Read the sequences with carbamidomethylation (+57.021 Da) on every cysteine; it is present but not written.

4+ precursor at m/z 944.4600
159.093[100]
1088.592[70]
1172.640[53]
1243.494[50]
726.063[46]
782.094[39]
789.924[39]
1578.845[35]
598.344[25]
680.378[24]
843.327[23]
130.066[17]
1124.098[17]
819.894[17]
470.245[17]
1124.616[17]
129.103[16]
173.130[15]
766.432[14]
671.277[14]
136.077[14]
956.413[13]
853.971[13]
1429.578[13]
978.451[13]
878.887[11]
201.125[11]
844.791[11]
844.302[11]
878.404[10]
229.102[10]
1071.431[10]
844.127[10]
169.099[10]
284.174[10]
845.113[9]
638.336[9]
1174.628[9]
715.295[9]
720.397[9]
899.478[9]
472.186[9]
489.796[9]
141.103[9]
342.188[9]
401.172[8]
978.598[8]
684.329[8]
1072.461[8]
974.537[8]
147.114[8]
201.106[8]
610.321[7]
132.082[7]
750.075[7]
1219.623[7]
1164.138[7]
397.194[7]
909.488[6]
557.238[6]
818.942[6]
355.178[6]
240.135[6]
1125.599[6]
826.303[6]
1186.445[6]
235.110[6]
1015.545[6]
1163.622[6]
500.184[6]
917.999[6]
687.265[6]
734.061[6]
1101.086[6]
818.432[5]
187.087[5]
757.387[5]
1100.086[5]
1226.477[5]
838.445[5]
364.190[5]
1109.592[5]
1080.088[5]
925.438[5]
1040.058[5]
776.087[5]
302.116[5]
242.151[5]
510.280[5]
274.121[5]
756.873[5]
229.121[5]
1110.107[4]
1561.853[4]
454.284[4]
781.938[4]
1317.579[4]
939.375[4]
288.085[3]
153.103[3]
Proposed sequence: [+42.0106]-QSDWNGDLDGDWPAPMLQKPPYQDGLKPEGIHK
Confidence: highly likely, 90%
Mods: acetylation on the N-terminus
Formula: C169H248N44O53S
Monoisotopic mass: 3773.7784 Da
Mass error: +8.6 ppm
Matched intensity: 58%
Protein's organism: Homo sapiens
Stretches of unproven order: Q1-D11, P20-D24, G25-K27, P28-E29, G30-I31
Ions assigned:
* 129.103 = y1-H2O+
* 136.077 = imm Y
* 141.103 = internal-PA-CO
* 147.114 = y1+
* 159.093 = imm W
* 169.099 = internal-PA
* 201.106 = internal-PM-CO
* 201.125 = internal-DL-CO
* 229.102 = internal-PM
* 229.121 = internal-DL
* 242.151 = internal-LQ
* 274.121 = internal-DW-CO
* 284.174 = y2+
* 288.085 = internal-DGD
* 302.116 = internal-DW
* 342.188 = internal-PML
* 355.178 = internal-WPA
* 397.194 = internal-PAPM
* 401.172 = internal-GDLD
* 454.284 = y4+
* 470.245 = internal-PMLQ
* 489.796 = y9++
* 510.280 = internal-PAPML
* 598.344 = internal-PMLQK
* 638.336 = internal-PAPMLQ
* 680.378 = y6+
* 726.063 = y19+++
* 782.094 = y21+++
* 789.924 = y14++
* 844.127 = y22+++
* 853.971 = y15++
* 909.488 = y16-NH3++
* 917.999 = y16++
* 974.537 = y17++
* 978.598 = y9+
* 1040.058 = y18++
* 1080.088 = y19-NH3++
* 1088.592 = y19++
* 1124.098 = y20++
* 1163.622 = y21-H2O++
* 1164.138 = y21-NH3++
* 1172.640 = y21++
* 1578.845 = y14+

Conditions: Organism: Homo sapiens. The digest was prepared with trypsin. Method used for fragmentation: HCD.